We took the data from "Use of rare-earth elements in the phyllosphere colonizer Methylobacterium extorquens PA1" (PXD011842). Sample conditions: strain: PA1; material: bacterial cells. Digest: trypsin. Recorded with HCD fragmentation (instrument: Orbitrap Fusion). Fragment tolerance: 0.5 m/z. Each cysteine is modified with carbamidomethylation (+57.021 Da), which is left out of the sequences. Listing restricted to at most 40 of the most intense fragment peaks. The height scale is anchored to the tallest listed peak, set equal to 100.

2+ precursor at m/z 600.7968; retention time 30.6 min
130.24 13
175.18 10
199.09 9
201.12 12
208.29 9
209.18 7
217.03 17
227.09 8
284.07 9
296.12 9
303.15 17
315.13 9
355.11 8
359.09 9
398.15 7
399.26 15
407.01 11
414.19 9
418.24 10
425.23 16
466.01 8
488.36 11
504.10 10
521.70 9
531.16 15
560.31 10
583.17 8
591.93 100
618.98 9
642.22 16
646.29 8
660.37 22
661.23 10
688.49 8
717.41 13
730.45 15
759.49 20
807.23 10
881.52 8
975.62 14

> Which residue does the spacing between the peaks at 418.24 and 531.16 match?
Taking the difference yields 112.92, in agreement with leucine or isoleucine (L/I), residue mass 113.08.

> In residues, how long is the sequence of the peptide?
The peptide is 11 residues long.

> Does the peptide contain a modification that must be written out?
No, none to report.

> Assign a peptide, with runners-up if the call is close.
QPSEVELDGAR [confident, 99%]

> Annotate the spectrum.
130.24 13 unknown
175.18 10 y1
199.09 9 unknown
201.12 12 unknown
208.29 9 b2-H2O
209.18 7 unknown
217.03 17 unknown
227.09 8 unknown
284.07 9 unknown
296.12 9 b3-NH3
303.15 17 y3
315.13 9 unknown
355.11 8 unknown
359.09 9 unknown
398.15 7 unknown
399.26 15 unknown
407.01 11 unknown
414.19 9 a4
418.24 10 y4
425.23 16 b4-NH3
466.01 8 unknown
488.36 11 y9²⁺
504.10 10 unknown
521.70 9 unknown
531.16 15 y5
560.31 10 unknown
583.17 8 unknown
591.93 100 precursor-H2O²⁺
618.98 9 unknown
642.22 16 unknown
646.29 8 unknown
660.37 22 y6
661.23 10 y6 iso1
688.49 8 unknown
717.41 13 unknown
730.45 15 unknown
759.49 20 y7
807.23 10 unknown
881.52 8 b8-NH3
975.62 14 y9

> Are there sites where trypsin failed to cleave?
Missed cleavages: none.

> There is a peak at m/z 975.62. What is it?
The peak at m/z 975.62 comes from y9, that is, the last 9 residues (SEVELDGAR), charge 1+.